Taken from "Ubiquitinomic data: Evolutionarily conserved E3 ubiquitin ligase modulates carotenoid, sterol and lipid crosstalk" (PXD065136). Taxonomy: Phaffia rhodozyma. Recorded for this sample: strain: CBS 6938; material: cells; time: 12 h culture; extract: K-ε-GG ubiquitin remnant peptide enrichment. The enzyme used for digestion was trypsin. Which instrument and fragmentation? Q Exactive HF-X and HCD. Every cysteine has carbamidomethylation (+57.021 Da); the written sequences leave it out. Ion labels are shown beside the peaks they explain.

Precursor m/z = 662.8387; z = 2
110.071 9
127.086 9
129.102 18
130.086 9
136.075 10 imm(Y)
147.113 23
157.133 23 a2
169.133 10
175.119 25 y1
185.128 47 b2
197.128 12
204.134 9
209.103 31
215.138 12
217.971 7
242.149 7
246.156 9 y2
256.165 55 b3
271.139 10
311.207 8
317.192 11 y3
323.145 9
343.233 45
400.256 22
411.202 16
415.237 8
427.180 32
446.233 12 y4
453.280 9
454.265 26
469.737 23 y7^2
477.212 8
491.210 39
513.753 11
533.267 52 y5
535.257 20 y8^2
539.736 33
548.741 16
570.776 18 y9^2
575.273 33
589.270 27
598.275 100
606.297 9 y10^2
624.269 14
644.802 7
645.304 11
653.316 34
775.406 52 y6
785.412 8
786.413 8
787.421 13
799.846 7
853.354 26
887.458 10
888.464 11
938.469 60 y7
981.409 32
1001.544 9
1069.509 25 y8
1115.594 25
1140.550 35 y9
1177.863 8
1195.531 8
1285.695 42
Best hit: LAAMYK(gg)SEAAR
Posterior probability: 99%
Competing matches: none
Modifications: a diglycine remnant of ubiquitin on K6
Theoretical neutral mass: 1323.6605 Da
Error: +1.8 ppm
Explained intensity: 36%
Protein's organism: Phaffia rhodozyma
Observed mass: 1323.663 Da
Residues the ladder does not order: none